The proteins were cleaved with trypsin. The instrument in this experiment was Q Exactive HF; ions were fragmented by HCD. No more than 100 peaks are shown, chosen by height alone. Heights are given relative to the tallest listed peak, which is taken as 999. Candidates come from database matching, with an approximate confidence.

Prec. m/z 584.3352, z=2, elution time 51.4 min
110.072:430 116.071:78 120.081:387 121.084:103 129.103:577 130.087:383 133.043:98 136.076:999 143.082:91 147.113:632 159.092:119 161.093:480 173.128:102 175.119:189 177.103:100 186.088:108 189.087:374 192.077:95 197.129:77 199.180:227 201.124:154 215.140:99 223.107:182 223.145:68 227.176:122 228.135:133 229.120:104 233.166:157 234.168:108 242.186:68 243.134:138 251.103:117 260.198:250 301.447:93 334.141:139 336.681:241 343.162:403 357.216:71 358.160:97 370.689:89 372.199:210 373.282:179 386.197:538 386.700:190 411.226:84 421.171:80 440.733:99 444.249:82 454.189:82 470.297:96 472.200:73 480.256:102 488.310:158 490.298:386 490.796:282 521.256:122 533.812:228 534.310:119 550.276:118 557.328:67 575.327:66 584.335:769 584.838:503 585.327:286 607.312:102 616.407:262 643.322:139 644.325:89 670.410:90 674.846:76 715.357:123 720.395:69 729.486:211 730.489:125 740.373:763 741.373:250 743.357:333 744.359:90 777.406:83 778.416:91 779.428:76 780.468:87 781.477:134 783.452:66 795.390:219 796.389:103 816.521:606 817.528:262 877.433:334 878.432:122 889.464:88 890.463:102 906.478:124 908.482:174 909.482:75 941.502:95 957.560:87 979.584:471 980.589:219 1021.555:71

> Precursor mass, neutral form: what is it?
It is 1166.656 Da, since (m/z − 1.00728) × 2 gives that value.

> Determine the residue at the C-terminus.
Lysine, i.e. K.

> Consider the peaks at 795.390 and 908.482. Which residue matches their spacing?
The distance between the peaks is 113.092, which fits the residue mass of leucine or isoleucine (L/I), 113.084.

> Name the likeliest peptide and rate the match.
TSYSLKDILK 0.99

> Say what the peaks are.
147.113 (y1+) | 260.198 (y2+) | 373.282 (y3+) | 488.310 (y4+) | 616.407 (y5+) | 729.486 (y6+) | 816.521 (y7+) | 979.584 (y8+) | 490.298 (y8++) | 533.812 (y9++) | 189.087 (b2+) | 795.390 (b7+) | 908.482 (b8+) | 1021.555 (b9+) | 129.103 (y1-H2O+) | 130.087 (y1-NH3+) | 242.186 (y2-H2O+) | 470.297 (y4-H2O+) | 334.141 (b3-H2O+) | 421.171 (b4-H2O+) | 890.463 (b8-H2O+) | 161.093 (a2+) | 575.327 (prec-H2O++) | 584.335 (prec++) | 357.216 (internal LKD) | 444.249 (internal SLKD) | 136.076 (imm Y) | 490.796 (y8++ isotope) | 534.310 (y9++ isotope) | 584.838 (prec++ isotope) | 730.489 (y6+ isotope) | 796.389 (b7+ isotope) | 817.528 (y7+ isotope) | 909.482 (b8+ isotope) | 980.589 (y8+ isotope)

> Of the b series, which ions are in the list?
b2, b7, b8 and b9.

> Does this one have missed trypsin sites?
1 found, after K6.

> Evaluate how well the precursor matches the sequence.
Against the calculated m/z of 584.3346, the error is +1.0 ppm.

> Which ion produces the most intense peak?
The ion imm Y gives the peak at m/z 136.076; it corresponds to the immonium ion of tyrosine.